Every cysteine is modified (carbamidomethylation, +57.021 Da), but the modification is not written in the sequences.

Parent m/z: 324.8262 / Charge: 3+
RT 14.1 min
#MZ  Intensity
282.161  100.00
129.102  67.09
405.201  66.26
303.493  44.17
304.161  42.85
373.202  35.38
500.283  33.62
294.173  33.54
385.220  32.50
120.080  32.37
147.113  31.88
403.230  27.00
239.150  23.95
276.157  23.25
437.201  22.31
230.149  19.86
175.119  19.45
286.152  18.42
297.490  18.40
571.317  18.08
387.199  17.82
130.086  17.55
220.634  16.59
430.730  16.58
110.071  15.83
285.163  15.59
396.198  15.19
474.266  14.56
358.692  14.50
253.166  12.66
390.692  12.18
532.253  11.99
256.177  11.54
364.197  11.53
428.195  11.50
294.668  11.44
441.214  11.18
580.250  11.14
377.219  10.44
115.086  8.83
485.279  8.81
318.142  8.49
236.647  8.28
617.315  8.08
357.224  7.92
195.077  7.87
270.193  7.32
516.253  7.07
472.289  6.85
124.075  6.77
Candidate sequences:
* VREM(+15.99)FM(+15.99)K, 98%
Mods: oxidation on M4 and oxidation on M6 | Formula: C41H69N11O12S2 | Theoretical neutral mass: 971.4569 Da | Precursor mass error: -0.1 ppm | Share of listed intensity explained: 41% | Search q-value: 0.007 | Order not shown by the fragments: F5-M6
Peak labels:
| m/z | ion |
|---|---|
| 120.080 | b2-NH3²⁺ |
| 129.102 | y1-H2O |
| 130.086 | y1-NH3 |
| 147.113 | y1 |
| 230.149 | y2-CH4SO |
| 239.150 | b2-NH3 |
| 256.177 | b2 |
| 303.493 | prec-CH4SO³⁺ |
| 357.224 | a3 |
| 377.219 | y3-CH4SO |
| 385.220 | b3 |
| 405.201 | y6-CH4SO²⁺ |
| 428.195 | y6-H2O²⁺ |
| 437.201 | y6²⁺ |
| 441.214 | y3 |
| 532.253 | b4 |
| 580.250 | internal REM(+15.99)F |

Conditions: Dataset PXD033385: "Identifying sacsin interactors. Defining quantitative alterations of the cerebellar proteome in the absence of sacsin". The study's record names Homo sapiens and Mus musculus. Conditions of this sample: strain: C57BL/6; material: cerebellum; genotype: wild type; extract: whole tissue lysate (8 M urea); method: Orbitrap Exploris 480. Proteolytic enzyme: trypsin. The fragmentation method was HCD.